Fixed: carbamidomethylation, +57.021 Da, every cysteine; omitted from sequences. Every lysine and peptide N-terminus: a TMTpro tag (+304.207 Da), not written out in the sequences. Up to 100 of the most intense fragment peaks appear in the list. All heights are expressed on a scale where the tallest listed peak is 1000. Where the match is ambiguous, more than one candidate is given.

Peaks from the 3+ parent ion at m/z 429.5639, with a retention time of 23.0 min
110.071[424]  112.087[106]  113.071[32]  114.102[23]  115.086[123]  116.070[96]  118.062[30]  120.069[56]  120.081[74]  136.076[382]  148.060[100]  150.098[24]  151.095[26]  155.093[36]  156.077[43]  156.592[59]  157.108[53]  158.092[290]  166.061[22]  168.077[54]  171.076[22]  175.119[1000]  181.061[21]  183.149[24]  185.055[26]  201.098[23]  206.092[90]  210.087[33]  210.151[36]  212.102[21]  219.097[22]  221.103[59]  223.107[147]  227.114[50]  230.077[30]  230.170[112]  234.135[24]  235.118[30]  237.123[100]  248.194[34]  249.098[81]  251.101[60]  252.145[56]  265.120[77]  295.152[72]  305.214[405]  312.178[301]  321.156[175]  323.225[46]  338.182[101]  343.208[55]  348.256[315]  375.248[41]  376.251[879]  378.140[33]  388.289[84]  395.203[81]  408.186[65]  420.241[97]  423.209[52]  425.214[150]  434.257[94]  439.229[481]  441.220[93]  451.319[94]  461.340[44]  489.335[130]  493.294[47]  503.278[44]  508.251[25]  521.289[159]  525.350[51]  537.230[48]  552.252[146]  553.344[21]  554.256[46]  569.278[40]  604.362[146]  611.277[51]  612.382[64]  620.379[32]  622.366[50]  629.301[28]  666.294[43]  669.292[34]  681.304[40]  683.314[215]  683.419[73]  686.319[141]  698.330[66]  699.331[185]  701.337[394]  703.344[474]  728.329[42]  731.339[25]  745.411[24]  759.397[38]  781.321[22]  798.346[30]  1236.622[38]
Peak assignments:
m/z 175.119: y1
m/z 312.178: y2
m/z 156.592: y2 2+
m/z 441.220: y3
m/z 569.278: y4
m/z 798.346: y6
m/z 376.251: b1
m/z 489.335: b2
m/z 604.362: b3
m/z 157.108: y1-H2O
m/z 158.092: y1-NH3
m/z 295.152: y2-NH3
m/z 423.209: y3-H2O
m/z 552.252: y4-NH3
m/z 666.294: y5-NH3
m/z 781.321: y6-NH3
m/z 348.256: a1
m/z 461.340: a2
m/z 110.071: imm(H)
m/z 112.087: imm(R-NH3)
m/z 305.214: intact tag
What it could be:
1. AIDNQEHR, probability 0.99
Mods: only the fixed ones
Elemental formula: C47[13C]7H88N16[15N]2O18
Calculated monoisotopic mass: 1285.6700 Da
Explained intensity: 42%
Cleavages seen: 7 of 7
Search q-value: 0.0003
Protein: Protein LSM14 homolog A (Lsm14a, Q8K2F8)
Position in protein: 230-237

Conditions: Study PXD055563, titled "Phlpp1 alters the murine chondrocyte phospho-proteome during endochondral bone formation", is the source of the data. The specimen is from Mus musculus. Recorded for this sample: material: chondrocytes; extract: total protein (unenriched); fraction: 02. enzyme=trypsin. Instrument for these spectra: Orbitrap Fusion Lumos.